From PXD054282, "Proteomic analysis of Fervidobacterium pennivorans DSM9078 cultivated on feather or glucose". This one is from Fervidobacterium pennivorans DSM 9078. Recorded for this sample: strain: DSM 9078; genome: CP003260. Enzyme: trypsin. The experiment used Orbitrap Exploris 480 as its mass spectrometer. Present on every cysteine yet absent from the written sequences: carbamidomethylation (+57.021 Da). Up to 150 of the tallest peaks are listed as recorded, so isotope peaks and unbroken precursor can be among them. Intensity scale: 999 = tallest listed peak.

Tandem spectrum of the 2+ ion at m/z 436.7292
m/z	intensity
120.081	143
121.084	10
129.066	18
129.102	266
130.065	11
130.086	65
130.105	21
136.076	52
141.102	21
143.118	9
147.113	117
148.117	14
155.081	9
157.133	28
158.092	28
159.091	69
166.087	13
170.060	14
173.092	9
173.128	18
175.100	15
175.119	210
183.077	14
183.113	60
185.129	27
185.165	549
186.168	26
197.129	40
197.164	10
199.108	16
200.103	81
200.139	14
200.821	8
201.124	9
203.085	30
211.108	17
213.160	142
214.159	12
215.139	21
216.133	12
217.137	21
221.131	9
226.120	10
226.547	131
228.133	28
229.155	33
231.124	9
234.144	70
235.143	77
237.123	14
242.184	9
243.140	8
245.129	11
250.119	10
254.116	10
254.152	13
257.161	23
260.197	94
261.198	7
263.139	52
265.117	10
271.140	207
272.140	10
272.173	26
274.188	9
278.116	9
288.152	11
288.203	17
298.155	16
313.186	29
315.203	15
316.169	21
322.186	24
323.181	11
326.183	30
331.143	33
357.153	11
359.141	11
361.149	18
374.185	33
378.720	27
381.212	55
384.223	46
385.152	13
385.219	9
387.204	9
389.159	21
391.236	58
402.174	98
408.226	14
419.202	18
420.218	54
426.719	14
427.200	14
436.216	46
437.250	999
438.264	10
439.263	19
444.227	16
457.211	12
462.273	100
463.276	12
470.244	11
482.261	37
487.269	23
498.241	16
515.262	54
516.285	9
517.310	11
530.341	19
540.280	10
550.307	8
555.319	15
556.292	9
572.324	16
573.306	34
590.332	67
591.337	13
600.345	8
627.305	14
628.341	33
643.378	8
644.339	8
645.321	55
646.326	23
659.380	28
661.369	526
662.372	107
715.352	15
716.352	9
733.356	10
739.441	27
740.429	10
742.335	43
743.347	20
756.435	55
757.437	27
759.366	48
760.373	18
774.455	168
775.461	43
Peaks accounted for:
  120.08 F immonium
  121.08 F immonium+i
  129.10 y(1)-H2O
  130.09 y(1)-NH3
  130.11 y(1)-H2O+i
  136.08 Y immonium
  147.11 y(1)
  148.12 y(1)+i
  200.14 a(2)
  211.11 b(2)-NH3
  216.13 y(2)-H2O
  228.13 b(2)
  234.14 y(2)
  381.21 y(3)
  482.26 y(4)
  645.32 y(5)
  646.33 y(5)+i
  742.34 y(6)-NH3
  759.37 y(6)
  760.37 y(6)+i
Top hit: LNYTFSK
How sure: probable
Theoretical neutral mass: 871.4440 Da; Bond coverage: 6 of 6; Source protein: 3-beta hydroxysteroid dehydrogenase/isomerase family protein (Ferpe_1802, H9UEB2); Protein positions: 288-294; Protein's organism: Fervidobacterium pennivorans; Stretches of unproven order: none